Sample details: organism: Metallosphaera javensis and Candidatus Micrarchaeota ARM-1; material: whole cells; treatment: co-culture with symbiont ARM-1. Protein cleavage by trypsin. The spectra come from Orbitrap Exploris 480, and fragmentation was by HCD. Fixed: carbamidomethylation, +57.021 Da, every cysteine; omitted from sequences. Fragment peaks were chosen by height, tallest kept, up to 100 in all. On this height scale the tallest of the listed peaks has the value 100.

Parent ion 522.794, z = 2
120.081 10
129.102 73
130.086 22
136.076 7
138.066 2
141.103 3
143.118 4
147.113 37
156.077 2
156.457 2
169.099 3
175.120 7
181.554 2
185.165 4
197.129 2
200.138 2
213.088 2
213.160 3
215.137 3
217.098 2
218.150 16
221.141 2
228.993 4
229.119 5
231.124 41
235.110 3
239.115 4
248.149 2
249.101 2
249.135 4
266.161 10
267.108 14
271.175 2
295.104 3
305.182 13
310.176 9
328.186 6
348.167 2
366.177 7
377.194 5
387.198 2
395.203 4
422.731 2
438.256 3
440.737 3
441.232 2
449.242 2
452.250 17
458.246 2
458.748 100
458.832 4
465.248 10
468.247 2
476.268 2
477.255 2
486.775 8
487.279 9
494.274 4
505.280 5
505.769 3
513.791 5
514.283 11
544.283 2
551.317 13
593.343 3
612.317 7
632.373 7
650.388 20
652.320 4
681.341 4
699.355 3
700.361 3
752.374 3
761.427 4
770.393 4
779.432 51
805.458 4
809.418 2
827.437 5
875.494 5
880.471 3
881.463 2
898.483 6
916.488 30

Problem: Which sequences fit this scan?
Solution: KHEVVFSAK
Confidence: almost certain
Could also be: none in contention

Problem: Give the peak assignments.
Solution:
147.113,y1
218.150,y2
305.182,y3
452.250,y4
551.317,y5
650.388,y6
779.432,y7
916.488,y8
458.748,y8^2
266.161,b2
395.203,b3
494.274,b4
593.343,b5
827.437,b7
898.483,b8
129.102,y1-18
130.086,y1-17
200.138,y2-18
632.373,y6-18
761.427,y7-18
248.149,b2-18
249.135,b2-17
377.194,b3-18
476.268,b4-18
880.471,b8-18
881.463,b8-17
440.737,b8-18^2
441.232,b8-17^2
513.791,prec-18^2
514.283,prec-17^2
217.098,int. FS-18
229.119,int. EV
235.110,int. FS
239.115,int. HE-28
267.108,int. HE
310.176,int. EVV-18
328.186,int. EVV
348.167,int. HEV-18
366.177,int. HEV
465.248,int. HEVV
120.081,immonium F

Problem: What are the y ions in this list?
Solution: y1, y2, y3, y4, y5, y6, y7 and y8.